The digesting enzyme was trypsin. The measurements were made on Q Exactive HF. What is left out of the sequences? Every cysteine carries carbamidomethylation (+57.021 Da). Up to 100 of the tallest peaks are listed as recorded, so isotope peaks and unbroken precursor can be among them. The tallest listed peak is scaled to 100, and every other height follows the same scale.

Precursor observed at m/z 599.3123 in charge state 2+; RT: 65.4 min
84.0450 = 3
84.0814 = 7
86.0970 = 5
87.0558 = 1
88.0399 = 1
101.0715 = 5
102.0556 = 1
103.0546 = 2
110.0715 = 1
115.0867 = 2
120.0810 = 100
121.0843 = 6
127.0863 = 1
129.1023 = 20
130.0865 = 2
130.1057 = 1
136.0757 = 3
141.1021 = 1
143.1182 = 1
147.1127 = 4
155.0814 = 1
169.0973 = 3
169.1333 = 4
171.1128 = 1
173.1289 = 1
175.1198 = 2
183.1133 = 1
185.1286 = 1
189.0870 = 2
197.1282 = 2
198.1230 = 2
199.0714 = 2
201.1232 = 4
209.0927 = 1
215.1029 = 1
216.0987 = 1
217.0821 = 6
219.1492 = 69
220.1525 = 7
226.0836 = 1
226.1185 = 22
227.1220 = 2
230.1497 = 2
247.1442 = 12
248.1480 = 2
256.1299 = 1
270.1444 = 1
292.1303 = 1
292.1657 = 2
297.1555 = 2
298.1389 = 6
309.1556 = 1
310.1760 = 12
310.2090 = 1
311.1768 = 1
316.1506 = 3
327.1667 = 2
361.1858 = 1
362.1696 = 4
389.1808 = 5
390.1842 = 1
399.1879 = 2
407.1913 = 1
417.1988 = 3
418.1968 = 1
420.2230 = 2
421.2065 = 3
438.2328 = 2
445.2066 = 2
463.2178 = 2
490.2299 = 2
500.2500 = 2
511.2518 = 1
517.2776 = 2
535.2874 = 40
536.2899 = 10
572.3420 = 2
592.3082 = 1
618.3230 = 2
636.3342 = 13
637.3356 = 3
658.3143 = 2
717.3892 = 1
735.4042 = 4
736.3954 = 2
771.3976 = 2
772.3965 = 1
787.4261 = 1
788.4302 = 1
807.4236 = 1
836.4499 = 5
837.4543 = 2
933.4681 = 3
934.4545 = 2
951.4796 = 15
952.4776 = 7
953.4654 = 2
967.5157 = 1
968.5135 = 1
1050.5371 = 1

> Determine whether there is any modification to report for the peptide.
The answer is no.

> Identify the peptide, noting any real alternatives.
FVDTVTPQYK, almost certain, 99%

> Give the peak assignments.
{"84.0450": "imm. Q-NH3", "84.0814": "imm. K-NH3", "88.0399": "imm. D", "101.0715": "imm. Q", "120.0810": "imm. F", "121.0843": "imm. F 13C", "129.1023": "y1-H2O", "130.0865": "y1-NH3", "130.1057": "y1-H2O 13C", "136.0757": "imm. Y", "147.1127": "y1", "173.1289": "int. TV-CO", "183.1133": "int. TV-H2O", "189.0870": "int. DT-CO", "198.1230": "int. PQ-CO", "199.0714": "int. DT-H2O", "201.1232": "int. TV", "215.1029": "int. VD", "217.0821": "int. DT", "219.1492": "a2", "220.1525": "a2 13C", "226.1185": "int. PQ", "227.1220": "int. PQ 13C", "247.1442": "b2", "248.1480": "b2 13C", "292.1303": "int. QY", "292.1657": "y2-H2O", "298.1389": "int. VDT-H2O", "309.1556": "int. TPQ-H2O", "310.1760": "y2", "311.1768": "y2 13C", "316.1506": "int. VDT", "327.1667": "int. TPQ", "362.1696": "b3", "389.1808": "int. PQY", "390.1842": "int. PQY 13C", "417.1988": "int. DTVT", "420.2230": "y3-H2O", "421.2065": "y3-NH3", "438.2328": "y3", "445.2066": "b4-H2O", "463.2178": "b4", "490.2299": "int. TPQY", "517.2776": "y4-H2O", "535.2874": "y4", "536.2899": "y4 13C", "618.3230": "y5-H2O", "636.3342": "y5", "637.3356": "y5 13C", "717.3892": "y6-H2O", "735.4042": "y6", "836.4499": "y7", "837.4543": "y7 13C", "933.4681": "y8-H2O", "934.4545": "y8-NH3", "951.4796": "y8", "952.4776": "y8 13C", "1050.5371": "y9"}

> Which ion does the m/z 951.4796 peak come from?
The peak at m/z 951.4796 is the ion y8, which here means the last 8 residues (DTVTPQYK), charge 1+.

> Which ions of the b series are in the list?
b2, b3 and b4.

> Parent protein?
ATP synthase subunit d, mitochondrial (LOC100306184, C6SYC1), residues 91 to 100; number of other genes with the same peptide: 1.

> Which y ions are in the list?
y1, y2, y3, y4, y5, y6, y7, y8 and y9.